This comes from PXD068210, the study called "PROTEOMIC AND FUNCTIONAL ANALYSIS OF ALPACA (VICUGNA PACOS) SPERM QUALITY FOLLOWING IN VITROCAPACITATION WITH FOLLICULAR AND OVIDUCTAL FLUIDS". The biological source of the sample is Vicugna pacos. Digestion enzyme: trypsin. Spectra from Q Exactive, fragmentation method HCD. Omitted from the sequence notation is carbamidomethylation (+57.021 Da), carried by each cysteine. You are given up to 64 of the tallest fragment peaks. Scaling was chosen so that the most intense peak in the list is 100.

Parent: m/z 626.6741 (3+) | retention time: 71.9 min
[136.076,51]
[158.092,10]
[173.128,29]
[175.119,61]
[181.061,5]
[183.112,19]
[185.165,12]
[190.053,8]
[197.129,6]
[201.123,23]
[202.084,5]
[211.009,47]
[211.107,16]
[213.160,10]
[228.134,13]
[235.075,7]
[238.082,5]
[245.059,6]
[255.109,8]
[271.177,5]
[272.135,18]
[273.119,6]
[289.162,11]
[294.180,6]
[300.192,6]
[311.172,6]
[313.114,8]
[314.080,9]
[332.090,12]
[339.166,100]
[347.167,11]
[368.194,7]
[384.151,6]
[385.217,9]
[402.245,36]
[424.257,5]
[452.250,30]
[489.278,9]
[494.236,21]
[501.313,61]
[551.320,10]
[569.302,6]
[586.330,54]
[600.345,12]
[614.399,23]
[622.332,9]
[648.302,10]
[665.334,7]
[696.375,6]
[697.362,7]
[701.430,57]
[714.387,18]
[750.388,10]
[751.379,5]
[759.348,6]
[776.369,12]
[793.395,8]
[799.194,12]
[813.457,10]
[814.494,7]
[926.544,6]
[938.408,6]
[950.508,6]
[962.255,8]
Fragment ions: 175.119 -> y1 +R, 489.278 -> y5, 586.330 -> y6 +P, 714.387 -> y7 +Q, 813.457 -> y8 +V, 926.544 -> y9 +L, 211.107 -> b2 +(-17.03)-QV, 339.166 -> b3 +Q, 452.250 -> b4 +L, 551.320 -> b5 +V, 158.092 -> y1-NH3, 271.177 -> y2-NH3, 569.302 -> y6-NH3, 696.375 -> y7-H2O, 697.362 -> y7-NH3, 183.112 -> a2, 311.172 -> a3, 424.257 -> a4, 202.084 -> GGS internal, 228.134 -> GGL internal, 273.119 -> TGGG internal
Hits:
1. (-17.03)-QVQLVETGGGLVQPGGSLR [firm]
Mods: cyclisation to pyroglutamate on the N-terminus
Monoisotopic mass: 1877.0007 Da
Precursor mass error: -0.1 ppm
Bond coverage: 10 of 18
Order not shown by the fragments: Q1-V2, E6-G10, G15-L18